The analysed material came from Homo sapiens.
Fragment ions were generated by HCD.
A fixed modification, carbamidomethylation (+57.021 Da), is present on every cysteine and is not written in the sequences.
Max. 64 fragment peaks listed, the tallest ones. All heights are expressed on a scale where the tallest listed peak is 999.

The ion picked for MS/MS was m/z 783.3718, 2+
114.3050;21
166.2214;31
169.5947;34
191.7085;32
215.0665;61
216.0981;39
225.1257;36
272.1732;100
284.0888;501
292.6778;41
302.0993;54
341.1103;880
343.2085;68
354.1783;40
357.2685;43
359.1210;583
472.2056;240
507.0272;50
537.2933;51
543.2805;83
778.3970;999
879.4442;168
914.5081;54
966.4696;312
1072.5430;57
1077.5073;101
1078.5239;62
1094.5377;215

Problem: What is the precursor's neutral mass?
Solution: 1564.729 Da = 2 × (m/z − 1.00728).

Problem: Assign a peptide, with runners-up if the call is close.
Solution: [+42.0106]-GDSGIQSTPGSGHAPR (99%)

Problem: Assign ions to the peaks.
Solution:
mz,ion
215.0665,b2
216.0981,internal QS
272.1732,y2
284.0888,b3-H2O
302.0993,b3
341.1103,b4-H2O
343.2085,y3
359.1210,b4
472.2056,b5
537.2933,y5
778.3970,y8
879.4442,y9
966.4696,y10
1077.5073,y11-NH3
1094.5377,y11